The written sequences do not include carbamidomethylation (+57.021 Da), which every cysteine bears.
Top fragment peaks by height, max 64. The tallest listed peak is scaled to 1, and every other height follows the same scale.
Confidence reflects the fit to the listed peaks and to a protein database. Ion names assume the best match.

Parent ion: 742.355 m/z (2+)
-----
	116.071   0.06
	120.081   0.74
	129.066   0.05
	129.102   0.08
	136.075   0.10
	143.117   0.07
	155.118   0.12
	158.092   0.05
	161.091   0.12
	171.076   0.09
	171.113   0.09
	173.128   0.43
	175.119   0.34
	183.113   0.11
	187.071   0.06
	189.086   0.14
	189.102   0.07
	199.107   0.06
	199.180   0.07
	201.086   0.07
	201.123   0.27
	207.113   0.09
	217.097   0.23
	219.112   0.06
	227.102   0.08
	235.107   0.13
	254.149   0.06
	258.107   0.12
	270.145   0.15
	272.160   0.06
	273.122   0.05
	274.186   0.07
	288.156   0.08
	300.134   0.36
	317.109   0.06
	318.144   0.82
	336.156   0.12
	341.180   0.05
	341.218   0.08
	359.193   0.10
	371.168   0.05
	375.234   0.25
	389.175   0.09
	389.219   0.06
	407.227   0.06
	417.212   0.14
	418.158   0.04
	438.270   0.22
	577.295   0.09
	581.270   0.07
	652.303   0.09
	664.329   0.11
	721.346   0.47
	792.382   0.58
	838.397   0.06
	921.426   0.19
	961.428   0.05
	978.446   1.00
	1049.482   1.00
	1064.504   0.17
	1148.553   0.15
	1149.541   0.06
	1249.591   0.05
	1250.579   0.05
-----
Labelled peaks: [(175.119, "y(1) +R"), (274.186, "y(2) +V"), (375.234, "y(3) +T"), (577.295, "y(5) +SD"), (664.329, "y(6) +S"), (721.346, "y(7) +G"), (792.382, "y(8) +A"), (921.426, "y(9) +E"), (978.446, "y(10) +G"), (1049.482, "y(11) +A"), (1148.553, "y(12) +V"), (1249.591, "y(13) +T"), (235.107, "b(2) +FS"), (336.156, "b(3) +T"), (158.092, "y(1)-NH3"), (961.428, "y(10)-NH3"), (217.097, "b(2)-H2O"), (318.144, "b(3)-H2O"), (417.212, "b(4)-H2O"), (207.113, "a(2)"), (129.066, "internal AG"), (143.117, "internal VA-CO"), (161.091, "internal ST-CO"), (171.076, "internal ST-H2O"), (171.113, "internal VA"), (173.128, "internal TV-CO"), (183.113, "internal TV-H2O"), (187.071, "internal GE"), (189.086, "internal ST"), (201.086, "internal EA"), (201.123, "internal TV"), (254.149, "internal TVA-H2O"), (258.107, "internal AGE"), (270.145, "internal STV-H2O"), (272.160, "internal TVA"), (288.156, "internal STV"), (359.193, "internal STVA"), (120.081, "imm F")]
Match: FSTVAGEAGSSDTVR
Confidence in the match: 99%
Chemical formula: C61H98N18O25 | Theoretical neutral mass: 1482.6951 Da | Share of listed intensity explained: 79% | Cleavages seen: 12 of 14 | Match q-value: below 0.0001 | Protein match: Catalase (cat, A0A8M1PAV5) | Protein positions: 113-127 | Species: Danio rerio | Stretches of unproven order: F1-S2, S11-D12

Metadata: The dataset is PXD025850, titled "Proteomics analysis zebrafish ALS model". The sample material stems from Danio rerio. Experimental condition: material: whole larvae; time: 6 days post fertilization. Digestion enzyme: trypsin. Data acquired on Q Exactive.